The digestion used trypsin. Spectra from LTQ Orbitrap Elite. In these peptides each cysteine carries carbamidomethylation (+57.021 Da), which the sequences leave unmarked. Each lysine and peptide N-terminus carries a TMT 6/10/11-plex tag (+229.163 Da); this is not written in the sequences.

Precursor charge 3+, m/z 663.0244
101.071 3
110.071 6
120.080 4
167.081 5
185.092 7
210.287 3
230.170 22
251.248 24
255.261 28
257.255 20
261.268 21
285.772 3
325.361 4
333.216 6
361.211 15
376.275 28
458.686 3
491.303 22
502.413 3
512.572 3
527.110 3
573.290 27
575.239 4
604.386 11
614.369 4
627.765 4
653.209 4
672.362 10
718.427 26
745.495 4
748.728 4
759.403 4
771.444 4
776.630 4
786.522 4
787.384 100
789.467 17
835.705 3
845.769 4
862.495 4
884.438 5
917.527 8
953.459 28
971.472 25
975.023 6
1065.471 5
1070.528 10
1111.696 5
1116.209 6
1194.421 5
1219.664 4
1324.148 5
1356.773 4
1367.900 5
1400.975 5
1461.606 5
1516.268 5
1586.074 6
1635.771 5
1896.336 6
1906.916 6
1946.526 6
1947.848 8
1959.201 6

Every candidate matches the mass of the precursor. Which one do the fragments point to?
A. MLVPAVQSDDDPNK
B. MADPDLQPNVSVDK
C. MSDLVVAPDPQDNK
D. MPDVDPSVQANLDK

Answer: D

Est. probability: 99%
Peak assignments:
ion	m/z
immonium Q	101.071
int(PS-H2O)	167.081
int(PS)	185.092
cleaved tag	230.170
a1+	333.216
b1+	361.211
y1+	376.275
y2+	491.303
b3+	573.290
y3+	604.386
b4+	672.362
y4+	718.427
b5+	787.384
y5+	789.467
b6+	884.438
y6+	917.527
b7-H2O+	953.459
b7+	971.472